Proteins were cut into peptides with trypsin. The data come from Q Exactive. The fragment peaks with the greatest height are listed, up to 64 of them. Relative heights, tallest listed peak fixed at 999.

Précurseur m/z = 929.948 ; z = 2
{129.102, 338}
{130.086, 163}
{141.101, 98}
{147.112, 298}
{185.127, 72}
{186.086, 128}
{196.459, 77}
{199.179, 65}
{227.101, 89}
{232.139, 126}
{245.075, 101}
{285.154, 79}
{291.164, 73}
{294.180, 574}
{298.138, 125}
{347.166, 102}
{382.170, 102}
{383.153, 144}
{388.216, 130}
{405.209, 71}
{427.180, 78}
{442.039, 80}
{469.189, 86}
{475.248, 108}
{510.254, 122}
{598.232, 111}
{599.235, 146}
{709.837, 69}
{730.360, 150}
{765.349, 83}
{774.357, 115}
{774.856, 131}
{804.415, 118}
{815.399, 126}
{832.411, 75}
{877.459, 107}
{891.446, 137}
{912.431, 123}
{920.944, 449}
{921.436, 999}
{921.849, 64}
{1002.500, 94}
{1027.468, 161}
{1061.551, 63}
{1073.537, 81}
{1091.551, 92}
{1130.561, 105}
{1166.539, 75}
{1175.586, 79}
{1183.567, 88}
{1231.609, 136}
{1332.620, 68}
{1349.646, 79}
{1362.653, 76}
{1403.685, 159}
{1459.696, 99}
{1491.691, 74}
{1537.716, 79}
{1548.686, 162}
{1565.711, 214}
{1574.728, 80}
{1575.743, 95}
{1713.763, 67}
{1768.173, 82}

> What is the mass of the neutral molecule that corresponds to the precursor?
The expression (m/z − 1.00728) × 2 evaluates to 1857.881 Da.

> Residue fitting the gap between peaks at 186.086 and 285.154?
The residue mass of valine (V) is 99.068, which matches the gap of 99.068.

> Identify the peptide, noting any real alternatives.
QGVDYIRPYQESEFK
Estimated confidence: 0.90

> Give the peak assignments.
y1 = 147.112; y2 = 294.180; y4 = 510.254; y8 = 1027.468; y9 = 1183.567; y11^2 = 730.360; y12 = 1574.728; b2 = 186.086; b3 = 285.154; b11 = 1349.646; b13 = 1565.711; y1-H2O = 129.102; y1-NH3 = 130.086; y3-H2O = 405.209; y9-NH3 = 1166.539; b4-H2O = 382.170; b4-NH3 = 383.153; b7-NH3 = 815.399; b11-NH3 = 1332.620; b12-H2O^2 = 709.837; b13-NH3 = 1548.686; b13-H2O^2 = 774.357; b13-NH3^2 = 774.856; a13 = 1537.716; parent-H2O^2 = 920.944; parent-NH3^2 = 921.436; y12 iso1 = 1575.743

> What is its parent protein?
Proteasome subunit beta (LOC115579010, A0A671XE49), residues 222 to 236.